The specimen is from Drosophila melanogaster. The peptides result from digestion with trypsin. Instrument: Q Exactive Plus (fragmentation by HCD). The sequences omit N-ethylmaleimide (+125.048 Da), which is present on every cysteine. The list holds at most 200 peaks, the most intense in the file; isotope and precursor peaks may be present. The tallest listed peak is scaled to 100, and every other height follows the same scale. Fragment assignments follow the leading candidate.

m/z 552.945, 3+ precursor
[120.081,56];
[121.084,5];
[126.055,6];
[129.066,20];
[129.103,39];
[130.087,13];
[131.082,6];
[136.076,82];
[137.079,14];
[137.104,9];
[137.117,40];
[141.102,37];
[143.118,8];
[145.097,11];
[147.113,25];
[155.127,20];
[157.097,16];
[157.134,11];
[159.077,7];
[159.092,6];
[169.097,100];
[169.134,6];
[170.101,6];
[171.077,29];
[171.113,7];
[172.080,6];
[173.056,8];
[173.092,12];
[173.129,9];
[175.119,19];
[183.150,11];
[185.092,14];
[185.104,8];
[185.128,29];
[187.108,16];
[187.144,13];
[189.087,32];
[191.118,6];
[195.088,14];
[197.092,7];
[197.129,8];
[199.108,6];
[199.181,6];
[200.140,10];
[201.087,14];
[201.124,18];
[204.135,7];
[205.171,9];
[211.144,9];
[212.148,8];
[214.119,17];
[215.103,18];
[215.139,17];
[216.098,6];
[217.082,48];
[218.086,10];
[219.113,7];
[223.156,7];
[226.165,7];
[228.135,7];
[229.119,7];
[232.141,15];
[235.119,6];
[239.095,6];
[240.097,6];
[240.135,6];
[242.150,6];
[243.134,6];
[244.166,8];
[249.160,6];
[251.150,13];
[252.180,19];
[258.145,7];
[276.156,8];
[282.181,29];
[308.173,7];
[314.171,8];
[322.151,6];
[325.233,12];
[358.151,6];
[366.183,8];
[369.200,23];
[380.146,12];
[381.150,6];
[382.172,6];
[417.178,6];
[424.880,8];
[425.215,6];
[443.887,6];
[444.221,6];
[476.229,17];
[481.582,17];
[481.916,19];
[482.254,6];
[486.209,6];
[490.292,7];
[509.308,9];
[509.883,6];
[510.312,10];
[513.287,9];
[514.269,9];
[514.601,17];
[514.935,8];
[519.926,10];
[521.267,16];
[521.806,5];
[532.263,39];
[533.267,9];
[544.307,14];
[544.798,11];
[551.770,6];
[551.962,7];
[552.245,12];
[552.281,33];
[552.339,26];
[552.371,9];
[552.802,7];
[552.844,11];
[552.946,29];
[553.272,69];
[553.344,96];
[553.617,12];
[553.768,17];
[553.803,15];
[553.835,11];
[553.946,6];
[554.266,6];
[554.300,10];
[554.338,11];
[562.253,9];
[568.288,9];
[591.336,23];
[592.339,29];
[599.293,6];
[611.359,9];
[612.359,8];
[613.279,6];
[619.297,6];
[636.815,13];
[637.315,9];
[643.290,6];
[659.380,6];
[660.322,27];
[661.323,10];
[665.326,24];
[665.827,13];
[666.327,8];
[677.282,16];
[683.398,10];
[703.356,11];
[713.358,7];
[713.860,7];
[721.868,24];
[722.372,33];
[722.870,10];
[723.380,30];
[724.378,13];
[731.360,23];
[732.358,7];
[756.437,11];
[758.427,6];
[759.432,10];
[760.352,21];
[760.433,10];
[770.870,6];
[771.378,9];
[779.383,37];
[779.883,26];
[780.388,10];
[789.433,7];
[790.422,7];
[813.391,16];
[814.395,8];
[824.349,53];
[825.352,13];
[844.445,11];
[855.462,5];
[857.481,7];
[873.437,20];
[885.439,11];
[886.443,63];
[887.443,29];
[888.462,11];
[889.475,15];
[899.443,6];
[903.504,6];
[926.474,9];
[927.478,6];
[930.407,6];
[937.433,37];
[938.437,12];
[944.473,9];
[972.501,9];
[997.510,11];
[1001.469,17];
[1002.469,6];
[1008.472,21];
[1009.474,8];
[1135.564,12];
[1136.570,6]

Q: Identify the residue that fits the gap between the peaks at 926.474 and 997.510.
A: Here the gap is 71.036, a match for alanine (A) with its residue mass of 71.037.

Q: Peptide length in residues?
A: The peptide has 14 residues.

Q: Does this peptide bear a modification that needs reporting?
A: Yes, it bears deamidation on N2.

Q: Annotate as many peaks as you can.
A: imm(Y) 136.076, imm(Y) iso1 137.079, y1 175.119, y3^2+ 185.104, a2 187.108, b2-H2O 197.092, b2 215.103, y2 232.141, int(IGH) 308.173, y5-NH3^2+ 322.151, int(GHY) 358.151, y6^2+ 366.183, y3 369.200, y11^3+ 443.887, y11^3+ iso1 444.221, y12^3+ 481.582, y12^3+ iso1 481.916, y12^3+ iso2 482.254, int(GHYQ) 486.209, y13^3+ 519.926, y4 532.263, y4 iso1 533.267, prec^3+ 552.946, y9^2+ 568.288, y10^2+ 636.815, y10^2+ iso1 637.315, y5-NH3 643.290, y5 660.322, y5 iso1 661.323, y11^2+ 665.326, y11^2+ iso1 665.827, y11^2+ iso2 666.327, y12^2+ 721.868, y12^2+ iso1 722.372, y12^2+ iso2 722.870, y6 731.360, y6 iso1 732.358, y13-NH3^2+ 770.870, y13-NH3^2+ iso1 771.378, y13^2+ 779.383, y13^2+ iso1 779.883, y13^2+ iso2 780.388, b7 813.391, b7 iso1 814.395, y7 844.445, b8 926.474, b8 iso1 927.478, y8 972.501, b9 997.510, y9 1135.564, y9 iso1 1136.570

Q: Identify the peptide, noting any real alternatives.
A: VN(deam)IGHYQLAQYHGR, almost certain, 99%